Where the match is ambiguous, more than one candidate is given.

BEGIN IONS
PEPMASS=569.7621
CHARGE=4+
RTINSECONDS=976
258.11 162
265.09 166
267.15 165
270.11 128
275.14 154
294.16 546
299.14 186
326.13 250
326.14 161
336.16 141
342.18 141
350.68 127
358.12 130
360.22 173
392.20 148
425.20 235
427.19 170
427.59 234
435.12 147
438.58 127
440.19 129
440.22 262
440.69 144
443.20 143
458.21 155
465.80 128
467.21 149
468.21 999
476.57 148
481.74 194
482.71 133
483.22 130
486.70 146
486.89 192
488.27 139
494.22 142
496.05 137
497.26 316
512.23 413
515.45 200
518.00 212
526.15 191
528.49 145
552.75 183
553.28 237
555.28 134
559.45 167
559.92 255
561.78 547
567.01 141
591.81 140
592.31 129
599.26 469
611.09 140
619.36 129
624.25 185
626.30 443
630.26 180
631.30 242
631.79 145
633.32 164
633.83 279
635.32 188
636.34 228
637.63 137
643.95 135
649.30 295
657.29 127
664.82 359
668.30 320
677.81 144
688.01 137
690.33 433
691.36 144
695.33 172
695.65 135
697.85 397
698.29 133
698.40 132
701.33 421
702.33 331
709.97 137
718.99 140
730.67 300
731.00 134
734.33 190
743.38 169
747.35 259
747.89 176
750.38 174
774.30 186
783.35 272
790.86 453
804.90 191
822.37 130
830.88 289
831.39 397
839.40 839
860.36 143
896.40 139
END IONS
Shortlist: {"SSVGHMPSNQEESRDFQNVK": "confident"}
PTMs: none
Formula: C93H146N30O35S
Theoretical neutral mass: 2275.0288 Da
Intensity explained: 42%
Cleavages seen: 13 of 19
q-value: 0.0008
Protein match: Embryonic protein DC-8-like (LOC101509550, A0A1S2YPX2)
Residues: 25-44
Precursor neutral mass: 2275.019 Da
Order taken from the database: S13-R14, D15-Q17, N18-K20
Marked peaks: 468.21 -> b5+; 839.40 -> y14++; 561.78 -> y9++; 294.16 -> VGH internal; 599.26 -> b6+; 790.86 -> y13++; 626.30 -> y10++; 690.33 -> y11++; 701.33 -> y18+++; 831.39 -> y14-NH3++ iso1; 668.30 -> y17+++; 497.26 -> y8++; 649.30 -> y16+++; 830.88 -> y14-NH3++; 783.35 -> b8+; 440.22 -> a5+; 747.35 -> y12++; 559.92 -> y14+++; 326.13 -> GHM internal; 299.14 -> PSN internal; 750.38 -> y6+; 360.22 -> y3+; 427.19 -> PSNQ internal; 440.69 -> b9-NH3++; 896.40 -> y15-NH3++; 440.19 -> b9-H2O++

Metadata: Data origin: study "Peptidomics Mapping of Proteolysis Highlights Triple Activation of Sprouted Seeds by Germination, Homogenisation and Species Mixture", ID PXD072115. The study examines how germination, homogenisation of sprouts and co-incubation of homogenates from different species enhance proteolysis of seed proteins. Peptides released from chickpea, lentil, mung bean and broccoli were profiled in soaked seeds, sprouted seeds, and homogenised sprouts incubated alone or mixed with other species. The instrument in this experiment was timsTOF Pro.